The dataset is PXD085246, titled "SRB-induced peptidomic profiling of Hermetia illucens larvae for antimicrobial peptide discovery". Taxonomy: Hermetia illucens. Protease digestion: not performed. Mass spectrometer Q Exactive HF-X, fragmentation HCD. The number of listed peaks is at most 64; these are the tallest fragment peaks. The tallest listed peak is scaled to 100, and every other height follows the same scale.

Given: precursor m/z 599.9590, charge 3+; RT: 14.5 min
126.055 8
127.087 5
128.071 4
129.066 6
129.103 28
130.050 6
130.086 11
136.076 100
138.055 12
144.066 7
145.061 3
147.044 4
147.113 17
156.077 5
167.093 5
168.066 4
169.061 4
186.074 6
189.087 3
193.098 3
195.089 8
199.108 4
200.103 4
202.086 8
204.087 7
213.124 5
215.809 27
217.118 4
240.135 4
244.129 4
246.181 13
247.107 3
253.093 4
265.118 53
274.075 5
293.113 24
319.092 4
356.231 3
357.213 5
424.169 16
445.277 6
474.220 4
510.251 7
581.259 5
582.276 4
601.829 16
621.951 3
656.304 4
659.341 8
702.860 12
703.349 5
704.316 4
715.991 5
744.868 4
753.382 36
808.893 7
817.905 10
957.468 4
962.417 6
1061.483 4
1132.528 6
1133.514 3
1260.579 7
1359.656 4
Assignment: YETSDGTSRQEVAQVK
Probability correct: 0.99
Other candidates: nothing close
PTMs: none | Chemical formula: C74H120N22O30 | Bond coverage: 8 of 15 | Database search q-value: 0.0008 | Source protein: Uncharacterized protein (HERILL_LOCUS6162, A0A7R8ULQ9) | Protein positions: 44-59 | Protein's organism: Hermetia illucens | Observed mass: 1796.855 Da | Residues the ladder does not order: G6-V12, A13-Q14
Fragment annotation:
129.103: y1-H2O
130.086: y1-NH3
136.076: imm Y
147.113: y1
189.087: int. TS
200.103: int. AQ
246.181: y2
265.118: a2
293.113: b2
356.231: y3-H2O
357.213: y3-NH3
445.277: y4
601.829: y11 2+
659.341: y12 2+
702.860: y13 2+
744.868: y14-NH3 2+
753.382: y14 2+
808.893: y15-H2O 2+
817.905: y15 2+